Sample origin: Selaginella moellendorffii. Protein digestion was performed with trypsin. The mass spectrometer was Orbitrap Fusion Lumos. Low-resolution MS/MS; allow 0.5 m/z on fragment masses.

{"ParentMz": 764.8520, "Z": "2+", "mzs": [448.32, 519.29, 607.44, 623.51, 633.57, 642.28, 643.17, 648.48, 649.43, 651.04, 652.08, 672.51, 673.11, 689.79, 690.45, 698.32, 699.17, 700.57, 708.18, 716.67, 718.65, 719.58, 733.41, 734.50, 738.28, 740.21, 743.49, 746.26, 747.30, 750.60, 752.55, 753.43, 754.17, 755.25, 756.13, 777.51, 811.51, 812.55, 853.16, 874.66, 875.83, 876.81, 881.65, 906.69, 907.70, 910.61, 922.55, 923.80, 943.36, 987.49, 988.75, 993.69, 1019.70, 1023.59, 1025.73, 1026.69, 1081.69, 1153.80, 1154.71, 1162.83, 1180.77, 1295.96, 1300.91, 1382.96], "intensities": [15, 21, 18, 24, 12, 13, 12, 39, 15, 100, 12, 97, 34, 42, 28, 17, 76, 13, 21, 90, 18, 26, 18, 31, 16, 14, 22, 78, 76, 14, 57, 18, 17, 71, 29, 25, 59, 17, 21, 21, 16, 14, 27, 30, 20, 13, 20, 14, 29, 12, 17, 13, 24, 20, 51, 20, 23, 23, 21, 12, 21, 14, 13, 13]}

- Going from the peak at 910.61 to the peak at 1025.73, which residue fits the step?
  Between the peaks lies a gap of 115.12, matching aspartate (D), for which the residue mass is 115.03.

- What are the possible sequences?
  DIFQDVYEADWK
Estimated confidence: confident

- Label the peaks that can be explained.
  448.32,y3
648.48,y5
811.51,y6
910.61,y7
1025.73,y8
1153.80,y9
1300.91,y10
651.04,y10++
718.65,b6
881.65,b7
1081.69,b9
700.57,b6-H2O
993.69,b8-NH3
649.43,y5 M+1
812.55,y6 M+1
1026.69,y8 M+1

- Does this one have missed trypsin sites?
  No missed sites.

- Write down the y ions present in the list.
  y3, y5, y6, y7, y8, y9 and y10.